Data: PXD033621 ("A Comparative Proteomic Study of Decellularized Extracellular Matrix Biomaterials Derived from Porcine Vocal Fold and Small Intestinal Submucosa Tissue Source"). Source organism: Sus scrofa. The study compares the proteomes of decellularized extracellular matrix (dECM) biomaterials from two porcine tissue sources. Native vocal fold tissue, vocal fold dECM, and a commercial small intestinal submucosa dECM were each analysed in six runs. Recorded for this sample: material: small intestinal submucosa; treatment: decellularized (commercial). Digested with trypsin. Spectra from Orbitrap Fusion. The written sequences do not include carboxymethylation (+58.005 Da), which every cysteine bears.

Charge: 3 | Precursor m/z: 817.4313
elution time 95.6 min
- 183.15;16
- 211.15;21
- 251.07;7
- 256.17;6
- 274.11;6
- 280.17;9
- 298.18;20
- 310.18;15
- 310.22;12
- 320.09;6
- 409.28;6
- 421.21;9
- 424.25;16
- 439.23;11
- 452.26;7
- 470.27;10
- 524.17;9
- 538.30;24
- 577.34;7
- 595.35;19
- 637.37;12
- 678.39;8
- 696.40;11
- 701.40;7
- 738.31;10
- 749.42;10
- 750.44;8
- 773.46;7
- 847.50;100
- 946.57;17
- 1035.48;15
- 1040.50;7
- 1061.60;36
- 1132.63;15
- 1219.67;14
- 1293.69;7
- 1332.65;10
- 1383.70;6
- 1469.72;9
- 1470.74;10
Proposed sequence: ATPLSPTVTLSM[+31.9898]SADVPLVVEYK (outside chance, 35%)
Observed mass: 2449.272 Da
Assigned peaks: 183.15 is PL-28 internal; 211.15 is PL internal; 251.07 is SM[+31.9898] internal; 274.11 is SAD internal; 280.17 is PLS-18 internal; 298.18 is PLS internal; 310.18 is y2; 310.22 is VPL internal; 409.28 is VPLV internal; 421.21 is y3-18; 424.25 is y7^2; 439.23 is y3; 470.27 is b5; 595.35 is PLSPTV internal; 701.40 is PLVVEY internal; 749.42 is b8-18; 750.44 is y6; 847.50 is y7; 946.57 is y8; 1061.60 is y9; 1132.63 is y10; 1219.67 is y11; 1469.72 is y13